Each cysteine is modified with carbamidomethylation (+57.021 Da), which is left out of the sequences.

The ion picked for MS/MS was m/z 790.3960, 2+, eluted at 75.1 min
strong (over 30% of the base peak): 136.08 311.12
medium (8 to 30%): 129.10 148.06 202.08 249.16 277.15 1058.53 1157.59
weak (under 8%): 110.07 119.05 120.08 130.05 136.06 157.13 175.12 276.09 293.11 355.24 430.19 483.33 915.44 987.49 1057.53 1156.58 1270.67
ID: SNIDDEKIAAVLYE, 0.99
Mods: none
Formula: C69H110N16O26
Intensity explained: 78%
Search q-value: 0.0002
Neutral mass: 1578.777 Da
Fragment ions: immonium Y = 136.08, y2 = 311.12, b2 = 202.08, internal LY-CO = 249.16, internal LY = 277.15, y1 = 148.06, b11 = 1156.58, b10 = 1057.53, y1-H2O = 130.05, b8 = 915.44, internal IAAV = 355.24, y2-H2O = 293.11, b4 = 430.19

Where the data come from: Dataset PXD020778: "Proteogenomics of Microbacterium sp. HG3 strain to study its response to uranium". Source organism: Microbacterium sp. Sample conditions: strain: HG3. Proteins were cut into peptides with trypsin. The experiment used Q Exactive HF as its mass spectrometer.